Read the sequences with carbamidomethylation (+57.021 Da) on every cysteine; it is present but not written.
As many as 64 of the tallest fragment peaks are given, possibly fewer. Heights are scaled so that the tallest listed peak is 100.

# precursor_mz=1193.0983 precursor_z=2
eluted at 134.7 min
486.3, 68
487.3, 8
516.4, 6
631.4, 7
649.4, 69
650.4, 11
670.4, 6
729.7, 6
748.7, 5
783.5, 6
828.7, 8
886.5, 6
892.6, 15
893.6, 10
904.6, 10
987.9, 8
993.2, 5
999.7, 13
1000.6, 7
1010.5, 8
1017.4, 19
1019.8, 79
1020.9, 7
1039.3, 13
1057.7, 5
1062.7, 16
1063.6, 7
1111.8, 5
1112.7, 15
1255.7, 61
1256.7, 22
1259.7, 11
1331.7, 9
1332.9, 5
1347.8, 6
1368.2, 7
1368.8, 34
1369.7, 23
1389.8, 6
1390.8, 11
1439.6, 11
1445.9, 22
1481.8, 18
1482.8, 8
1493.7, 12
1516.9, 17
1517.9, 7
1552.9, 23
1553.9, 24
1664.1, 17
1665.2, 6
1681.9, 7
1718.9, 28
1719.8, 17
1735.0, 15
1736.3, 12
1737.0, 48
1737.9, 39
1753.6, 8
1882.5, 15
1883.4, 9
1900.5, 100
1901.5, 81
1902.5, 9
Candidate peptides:
* SFLPGMAEALIESM[+15.9949]GSVYPELK (confident)
Molecular formula: C107H169N23O34S2 | Error: +7.4 ppm | Intensity explained: 61% | Cleavages seen: 11 of 21 | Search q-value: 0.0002 | Protein: Alanine--tRNA ligase (alaS, P61698) | Position in protein: 333-354 | Observed mass: 2384.182 Da | Order taken from the database: S1-L3, P4-A7, S13-M14, G15-S16, P19-K22
Ion assignments:
ion	m/z
y4	486.3
y4 isotope	487.3
y5-H2O	631.4
y5	649.4
y5 isotope	650.4
y6	748.7
b9-H2O	886.5
y8	892.6
y8 isotope	893.6
b9	904.6
b10-H2O	999.7
b10-H2O isotope	1000.6
b10	1017.4
y19++	1019.8
b11-H2O	1112.7
y11	1255.7
y11 isotope	1256.7
b12	1259.7
y12	1368.8
y12 isotope	1369.7
y13	1481.8
y13 isotope	1482.8
b14	1493.7
y14	1552.9
y14 isotope	1553.9
y15	1681.9
b17-H2O	1718.9
b17-H2O isotope	1719.8
y16-H2O	1735.0
b17	1737.0
b17 isotope	1737.9

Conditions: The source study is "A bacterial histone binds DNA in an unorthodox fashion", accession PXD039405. Experimental condition: organism: Bdellovibrio bacteriovorus; material: cells; extract: sucrose gradient top fraction (soluble cytosolic proteins); method: LTQ Orbitrap Velos, CID, 120 min stepped gradient. Digestion was done with trypsin. Fragmentation used: CID. Low-resolution MS/MS; allow 0.5 m/z on fragment masses.